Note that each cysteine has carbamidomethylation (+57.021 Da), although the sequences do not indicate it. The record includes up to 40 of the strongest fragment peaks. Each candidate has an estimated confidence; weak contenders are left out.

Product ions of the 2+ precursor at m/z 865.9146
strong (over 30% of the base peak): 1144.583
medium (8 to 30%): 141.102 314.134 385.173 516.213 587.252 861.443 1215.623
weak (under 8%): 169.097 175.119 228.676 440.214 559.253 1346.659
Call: APTDMAPWPAFIEER
Confidence in the match: 90%
Alternatives: none in contention
Formula: C79H115N19O23S; Mass error: +0.7 ppm; Share of listed intensity explained: 95%; Bonds covered: 6 of 14; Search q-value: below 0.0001; Taxon: Caenorhabditis elegans; Measured neutral mass: 1729.815 Da; Order not shown by the fragments: A1-P2, T3-D4, P7-W8, P9-E14
Ion assignments: a(2) 141.102; b(2) 169.097; y(1) 175.119; int PTD 314.134; b(4) 385.173; b(5) 516.213; a(6) 559.253; b(6) 587.252; y(7) 861.443; y(9) 1144.583; y(10) 1215.623; y(11) 1346.659

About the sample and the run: The sample was sourced from Caenorhabditis elegans. The study asks how C. elegans encodes a learned salt concentration, and seeks neuronal targets of the kinase PKC-1. Neuron-specific proteins were biotinylated by pan-neuronal TurboID and enriched with streptavidin. Total and phosphopeptide profiles were then compared between pkc-1 loss-of-function mutants and worms expressing gain-of-function pkc-1 pan-neuronally, in triplicate. The sample: material: whole animals, neuronal proteins labelled by TurboID; genotype: pan-neuronal pkc-1(A160E) gain of function; pan-neuronal TurboID; time: young adult; extract: streptavidin-enriched proteins, total peptides. enzyme=trypsin. Instrument: Q Exactive HF; fragmentation: HCD.